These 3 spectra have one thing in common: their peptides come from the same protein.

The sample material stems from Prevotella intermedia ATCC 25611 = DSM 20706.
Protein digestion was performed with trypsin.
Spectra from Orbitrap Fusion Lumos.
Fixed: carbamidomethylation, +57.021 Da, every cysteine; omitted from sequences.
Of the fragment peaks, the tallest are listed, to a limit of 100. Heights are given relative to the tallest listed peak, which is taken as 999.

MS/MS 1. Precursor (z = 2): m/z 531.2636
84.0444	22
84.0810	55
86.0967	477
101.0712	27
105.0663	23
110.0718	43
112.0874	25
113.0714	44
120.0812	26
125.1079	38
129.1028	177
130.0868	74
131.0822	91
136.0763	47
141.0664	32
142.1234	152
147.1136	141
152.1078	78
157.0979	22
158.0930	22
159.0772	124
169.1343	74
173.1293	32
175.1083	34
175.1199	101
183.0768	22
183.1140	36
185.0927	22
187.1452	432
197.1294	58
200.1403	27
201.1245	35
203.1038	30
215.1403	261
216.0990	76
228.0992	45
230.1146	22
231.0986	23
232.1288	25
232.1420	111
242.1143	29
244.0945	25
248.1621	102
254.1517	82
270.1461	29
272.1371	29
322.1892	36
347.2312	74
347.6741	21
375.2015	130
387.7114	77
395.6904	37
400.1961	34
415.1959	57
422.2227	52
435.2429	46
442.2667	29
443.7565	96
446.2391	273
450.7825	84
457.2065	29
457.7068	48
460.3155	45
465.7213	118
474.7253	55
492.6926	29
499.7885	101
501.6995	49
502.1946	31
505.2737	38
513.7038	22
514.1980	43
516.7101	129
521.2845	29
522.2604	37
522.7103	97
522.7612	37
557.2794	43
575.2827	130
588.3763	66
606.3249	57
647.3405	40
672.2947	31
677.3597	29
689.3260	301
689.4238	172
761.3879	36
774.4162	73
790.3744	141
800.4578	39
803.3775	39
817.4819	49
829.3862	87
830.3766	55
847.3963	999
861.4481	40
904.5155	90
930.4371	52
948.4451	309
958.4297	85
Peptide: LTGTNEAE[Methyl]GR
Match probability: 0.90
Peaks accounted for:
mz,ion
175.1199,y1
232.1420,y2
375.2015,y3
446.2391,y4
575.2827,y5
689.3260,y6
790.3744,y7
395.6904,y7²⁺
847.3963,y8
948.4451,y9
474.7253,y9²⁺
215.1403,b2
158.0930,y1-NH3
672.2947,y6-NH3
829.3862,y8-H2O
830.3766,y8-NH3
415.1959,y8-H2O²⁺
930.4371,y9-H2O
465.7213,y9-H2O²⁺
197.1294,b2-H2O
254.1517,b3-H2O
187.1452,a2
522.2604,parent-H2O²⁺
131.0822,int. TG-CO
141.0664,int. TG-H2O
159.0772,int. TG
216.0990,int. TN
244.0945,int. NE
84.0444,imm. E-H2O
86.0967,imm. L/I
112.0874,imm. R-NH3
522.7612,parent-H2O²⁺ 13C

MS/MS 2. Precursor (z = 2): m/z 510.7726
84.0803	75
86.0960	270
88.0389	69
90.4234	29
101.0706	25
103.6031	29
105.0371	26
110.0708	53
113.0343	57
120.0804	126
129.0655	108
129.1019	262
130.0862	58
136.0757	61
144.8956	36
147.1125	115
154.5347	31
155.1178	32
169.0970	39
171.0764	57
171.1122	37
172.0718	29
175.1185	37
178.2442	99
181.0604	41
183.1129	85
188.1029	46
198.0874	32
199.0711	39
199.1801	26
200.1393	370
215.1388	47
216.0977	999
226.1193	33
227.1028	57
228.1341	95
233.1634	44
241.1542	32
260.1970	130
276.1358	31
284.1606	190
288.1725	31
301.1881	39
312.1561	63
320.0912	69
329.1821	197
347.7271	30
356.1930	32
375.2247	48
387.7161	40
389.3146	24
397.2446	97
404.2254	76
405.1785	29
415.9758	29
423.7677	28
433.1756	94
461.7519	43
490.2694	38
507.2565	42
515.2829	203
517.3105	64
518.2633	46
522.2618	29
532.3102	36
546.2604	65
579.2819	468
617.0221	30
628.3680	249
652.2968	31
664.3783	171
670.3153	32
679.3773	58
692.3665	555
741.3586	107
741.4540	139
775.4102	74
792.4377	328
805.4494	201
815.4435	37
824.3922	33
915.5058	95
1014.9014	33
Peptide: TNILGM[Oxidation]DIK
Match probability: 0.99
Peaks accounted for:
mz,ion
147.1125,y1
260.1970,y2
375.2247,y3
522.2618,y4
579.2819,y5
692.3665,y6
805.4494,y7
216.0977,b2
329.1821,b3
129.1019,y1-H2O
130.0862,y1-NH3
515.2829,y5-CH4SO
628.3680,y6-CH4SO
741.4540,y7-CH4SO
198.0874,b2-H2O
199.0711,b2-NH3
312.1561,b3-NH3
188.1029,a2
301.1881,a3
171.1122,int. LG
200.1393,int. NI-CO
228.1341,int. NI
320.0912,int. GM[Oxidation]D
433.1756,int. LGM[Oxidation]D
84.0803,imm. K-NH3
86.0960,imm. L/I
88.0389,imm. D

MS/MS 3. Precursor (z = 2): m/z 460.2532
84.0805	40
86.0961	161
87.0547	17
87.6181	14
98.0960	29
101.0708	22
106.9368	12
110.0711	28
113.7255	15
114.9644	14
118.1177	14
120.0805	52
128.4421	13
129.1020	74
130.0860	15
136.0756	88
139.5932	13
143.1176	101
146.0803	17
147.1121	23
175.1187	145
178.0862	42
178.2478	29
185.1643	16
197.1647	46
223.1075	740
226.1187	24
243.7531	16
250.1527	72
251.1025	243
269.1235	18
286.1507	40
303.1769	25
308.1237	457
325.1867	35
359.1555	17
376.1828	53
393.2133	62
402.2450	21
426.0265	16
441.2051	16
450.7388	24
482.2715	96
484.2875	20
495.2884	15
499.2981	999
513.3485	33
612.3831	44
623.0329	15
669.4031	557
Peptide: SYGIPVQR
Match probability: 0.99
Peaks accounted for:
mz,ion
175.1187,y1
303.1769,y2
402.2450,y3
499.2981,y4
250.1527,y4²⁺
612.3831,y5
669.4031,y6
251.1025,b2
308.1237,b3
286.1507,y2-NH3
482.2715,y4-NH3
223.1075,a2
325.1867,int. PVQ
86.0961,imm. L/I
101.0708,imm. Q
136.0756,imm. Y

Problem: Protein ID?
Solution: Succinate--CoA ligase [ADP-forming] subunit beta (sucC, A0A1P8JJ18).

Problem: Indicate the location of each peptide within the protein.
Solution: SYGIPVQR (14-21), TNILGMDIK (74-82), LTGTNEAEGR (342-351).

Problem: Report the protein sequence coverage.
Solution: Out of 377 residues, 27; that is 7%.